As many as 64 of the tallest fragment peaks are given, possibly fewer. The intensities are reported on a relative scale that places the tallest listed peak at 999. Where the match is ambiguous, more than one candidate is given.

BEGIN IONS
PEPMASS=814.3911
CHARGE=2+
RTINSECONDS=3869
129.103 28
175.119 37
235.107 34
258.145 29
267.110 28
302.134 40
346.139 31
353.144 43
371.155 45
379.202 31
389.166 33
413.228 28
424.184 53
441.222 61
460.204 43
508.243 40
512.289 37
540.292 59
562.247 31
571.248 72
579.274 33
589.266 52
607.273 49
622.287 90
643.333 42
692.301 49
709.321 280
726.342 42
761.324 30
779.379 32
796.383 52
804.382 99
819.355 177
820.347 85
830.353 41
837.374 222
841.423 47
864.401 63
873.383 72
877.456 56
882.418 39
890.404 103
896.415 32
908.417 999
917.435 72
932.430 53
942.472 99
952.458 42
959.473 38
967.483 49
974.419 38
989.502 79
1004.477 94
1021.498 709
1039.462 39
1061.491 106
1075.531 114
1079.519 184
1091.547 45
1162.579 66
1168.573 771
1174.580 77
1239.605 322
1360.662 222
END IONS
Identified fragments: [(129.103, "y1-H2O"), (302.134, "internal TEA"), (371.155, "b4-H2O"), (379.202, "y3"), (389.166, "b4"), (460.204, "b5"), (508.243, "y4"), (579.274, "a6"), (589.266, "b6-H2O"), (607.273, "b6"), (622.287, "y5"), (692.301, "y6-NH3"), (709.321, "y6"), (726.342, "y13-H2O(2+)"), (820.347, "y7-NH3"), (837.374, "y7"), (890.404, "y8-H2O"), (908.417, "y8"), (1004.477, "y9-NH3"), (1021.498, "y9"), (1168.573, "y10"), (1239.605, "y11")]
Candidate sequences:
1. ASTEAFIAQSNETMK (0.99)
Modified residues: none
Elemental formula: C68H110N18O26S
Monoisotopic mass: 1626.7559 Da
Precursor error: +7.2 ppm
Intensity explained: 61%
Bond coverage: 9 of 14
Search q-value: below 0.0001
From protein: Myosin heavy chain, putative (BN1205_040020, B9QL03)
Residues: 244-258
Measured neutral mass: 1626.768 Da
Residues whose order the peaks leave open: A1-E4, T13-K15

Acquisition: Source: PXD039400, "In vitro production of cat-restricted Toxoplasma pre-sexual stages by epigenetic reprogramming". The study covers Homo sapiens and Toxoplasma gondii RH. Recorded for this sample: strain: RH AP2XII-1 mAID / AP2XI-2 mAID; material: infected human foreskin fibroblast cells; genotype: AP2XII-1 and AP2XI-2 conditional double knockdown (auxin-inducible degron); treatment: indole-3-acetic acid (AP2 depletion); time: 48 h; medium: DMEM with 10% fetal bovine serum. Protein digestion was performed with trypsin. Instrument = Q Exactive HF.